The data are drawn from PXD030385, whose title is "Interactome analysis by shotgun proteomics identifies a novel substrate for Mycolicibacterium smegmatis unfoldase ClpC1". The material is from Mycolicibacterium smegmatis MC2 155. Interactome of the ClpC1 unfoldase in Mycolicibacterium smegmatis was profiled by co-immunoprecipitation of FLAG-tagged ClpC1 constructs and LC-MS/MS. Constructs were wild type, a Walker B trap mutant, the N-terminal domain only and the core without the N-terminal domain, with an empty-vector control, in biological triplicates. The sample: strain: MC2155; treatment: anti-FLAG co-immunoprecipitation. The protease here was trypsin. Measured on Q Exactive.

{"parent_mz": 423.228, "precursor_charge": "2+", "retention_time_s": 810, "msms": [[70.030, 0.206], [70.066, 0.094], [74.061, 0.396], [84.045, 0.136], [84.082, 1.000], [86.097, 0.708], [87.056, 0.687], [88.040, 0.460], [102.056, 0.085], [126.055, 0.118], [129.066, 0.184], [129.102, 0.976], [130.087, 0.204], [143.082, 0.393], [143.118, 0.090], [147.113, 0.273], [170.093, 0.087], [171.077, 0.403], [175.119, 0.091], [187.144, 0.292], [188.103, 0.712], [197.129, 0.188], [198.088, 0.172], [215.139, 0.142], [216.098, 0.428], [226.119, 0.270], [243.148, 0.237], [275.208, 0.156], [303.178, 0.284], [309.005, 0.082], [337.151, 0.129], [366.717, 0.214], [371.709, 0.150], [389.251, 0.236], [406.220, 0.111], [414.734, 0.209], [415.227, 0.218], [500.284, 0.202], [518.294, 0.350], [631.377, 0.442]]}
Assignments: 175.12 = y1 +R, 303.18 = y2 +Q, 84.05 = E-H2O immonium, 84.08 = K-NH3 immonium, 88.04 = D immonium, 102.06 = E immonium
Peptide: KAVEDQR (probable, 90%)
Modifications: none; Backbone bonds with an ion: 2 of 6; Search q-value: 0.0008; Species: Mycolicibacterium smegmatis